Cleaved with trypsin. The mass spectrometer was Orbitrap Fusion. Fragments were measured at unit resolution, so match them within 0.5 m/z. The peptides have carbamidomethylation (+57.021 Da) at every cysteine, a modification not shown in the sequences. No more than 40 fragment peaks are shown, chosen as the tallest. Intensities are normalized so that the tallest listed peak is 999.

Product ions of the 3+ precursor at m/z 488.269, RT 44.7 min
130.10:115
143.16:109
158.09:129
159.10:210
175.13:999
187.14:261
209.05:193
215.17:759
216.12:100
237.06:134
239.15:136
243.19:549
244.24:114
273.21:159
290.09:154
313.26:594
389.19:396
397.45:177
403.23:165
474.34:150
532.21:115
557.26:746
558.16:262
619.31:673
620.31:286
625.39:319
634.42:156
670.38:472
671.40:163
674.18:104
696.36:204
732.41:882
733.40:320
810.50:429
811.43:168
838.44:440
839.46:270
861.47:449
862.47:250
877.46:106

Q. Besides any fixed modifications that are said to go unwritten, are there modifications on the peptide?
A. No modification to report.

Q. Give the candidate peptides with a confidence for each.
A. VRWDLPAHVVDR
Confidence: 0.99

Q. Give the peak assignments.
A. y1-NH3 at 158.09 | imm. W at 159.10 | y1 at 175.13 | b2-NH3 at 239.15 | y2 at 290.09 | y5++ at 313.26 | y3 at 389.19 | y7++ at 397.45 | y10+++ at 403.23 | b4 at 557.26 | b4 M+1 at 558.16 | y5 at 625.39 | b5 at 670.38 | b5 M+1 at 671.40 | y6 at 696.36 | b7 at 838.44 | b7 M+1 at 839.46

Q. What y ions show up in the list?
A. y1, y2, y3, y5, y6, y7 and y10.

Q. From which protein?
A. Methionyl-tRNA formyltransferase (fmt, A0QWU2), residues 212 to 223.

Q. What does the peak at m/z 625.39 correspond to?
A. Ion y5 is the peak at m/z 625.39: the last 5 residues (HVVDR), charge 1+.

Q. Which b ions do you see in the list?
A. b4, b5 and b7.